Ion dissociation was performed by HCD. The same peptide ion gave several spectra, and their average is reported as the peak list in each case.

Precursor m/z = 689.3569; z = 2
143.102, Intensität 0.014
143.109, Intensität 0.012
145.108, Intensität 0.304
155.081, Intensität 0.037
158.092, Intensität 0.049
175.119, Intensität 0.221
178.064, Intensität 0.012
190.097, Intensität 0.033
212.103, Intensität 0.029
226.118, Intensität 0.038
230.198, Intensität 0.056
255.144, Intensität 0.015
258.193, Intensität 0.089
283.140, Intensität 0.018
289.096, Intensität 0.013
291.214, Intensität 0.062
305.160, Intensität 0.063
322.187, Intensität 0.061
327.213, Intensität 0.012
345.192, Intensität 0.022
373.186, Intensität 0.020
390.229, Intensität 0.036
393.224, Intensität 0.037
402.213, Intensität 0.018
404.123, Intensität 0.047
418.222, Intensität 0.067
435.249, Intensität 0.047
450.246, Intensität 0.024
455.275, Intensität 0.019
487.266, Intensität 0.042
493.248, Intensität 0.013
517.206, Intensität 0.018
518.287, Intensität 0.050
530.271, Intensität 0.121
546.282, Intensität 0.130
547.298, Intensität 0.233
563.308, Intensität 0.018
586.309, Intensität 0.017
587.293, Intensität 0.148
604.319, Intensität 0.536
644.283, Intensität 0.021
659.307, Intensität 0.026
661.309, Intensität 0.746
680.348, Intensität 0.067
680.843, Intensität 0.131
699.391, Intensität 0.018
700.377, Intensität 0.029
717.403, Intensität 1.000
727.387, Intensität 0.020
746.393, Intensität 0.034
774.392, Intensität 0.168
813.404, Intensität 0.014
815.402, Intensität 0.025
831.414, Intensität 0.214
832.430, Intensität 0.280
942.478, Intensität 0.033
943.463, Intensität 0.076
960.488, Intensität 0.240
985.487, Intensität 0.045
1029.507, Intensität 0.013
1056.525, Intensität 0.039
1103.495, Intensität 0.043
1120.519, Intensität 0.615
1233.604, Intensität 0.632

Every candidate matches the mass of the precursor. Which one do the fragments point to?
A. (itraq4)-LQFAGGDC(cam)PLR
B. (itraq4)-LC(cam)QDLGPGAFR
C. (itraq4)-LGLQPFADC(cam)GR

The answer is (itraq4)-LC(cam)QDLGPGAFR, option B.

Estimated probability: 0.99
Peaks accounted for: 145.108 tag ion; 155.081 int. GP; 158.092 y1-17; 175.119 y1; 212.103 int. GPG; 226.118 int. PGA; 230.198 a1; 258.193 b1; 283.140 int. GPGA; 289.096 int. C(cam)Q; 305.160 y2-17; 322.187 y2; 373.186 int. PGAF; 390.229 a2; 393.224 y3; 404.123 int. C(cam)QD; 418.222 b2; 450.246 y4; 517.206 int. C(cam)QDL; 518.287 a3; 530.271 y5-17; 546.282 b3; 547.298 y5; 587.293 y6-17; 604.319 y6; 644.283 b4-17; 661.309 b4; 680.348 precursor-18(2+); 680.843 precursor-17(2+); 700.377 y7-17; 717.403 y7; 746.393 a5; 774.392 b5; 813.404 b6-18; 815.402 y8-17; 831.414 b6; 832.430 y8; 942.478 y9-18; 943.463 y9-17; 960.488 y9; 985.487 b8; 1056.525 b9; 1103.495 y10-17; 1120.519 y10